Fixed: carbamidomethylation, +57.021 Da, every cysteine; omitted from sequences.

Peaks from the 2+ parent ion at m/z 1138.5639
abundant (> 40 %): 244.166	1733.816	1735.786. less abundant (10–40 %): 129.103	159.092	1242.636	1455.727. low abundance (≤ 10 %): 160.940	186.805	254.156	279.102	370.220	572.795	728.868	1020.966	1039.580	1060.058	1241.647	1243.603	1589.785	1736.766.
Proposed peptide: AAARPLETGTASDVDYDWLPK
Probability: 60%
Could also be: none
Ion assignments: b17 at 1733.816; y2 at 244.166; b15 at 1455.727; immonium W at 159.092; y1-18 at 129.103; b4 at 370.220

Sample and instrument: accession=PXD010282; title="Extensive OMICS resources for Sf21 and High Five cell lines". Species in the dataset: Spodoptera frugiperda and Trichoplusia ni. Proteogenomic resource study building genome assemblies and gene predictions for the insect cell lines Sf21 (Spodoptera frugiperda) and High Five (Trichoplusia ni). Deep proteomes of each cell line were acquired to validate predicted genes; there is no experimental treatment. Conditions of this sample: strain: High Five; material: cells; extract: tryptic peptides, high pH reversed-phase prefractionated; method: MaxQuant Andromeda peak list, HCD FTMS. Protease used: trypsin. Fragments with a clear isotope pattern were recalculated as singly charged ions.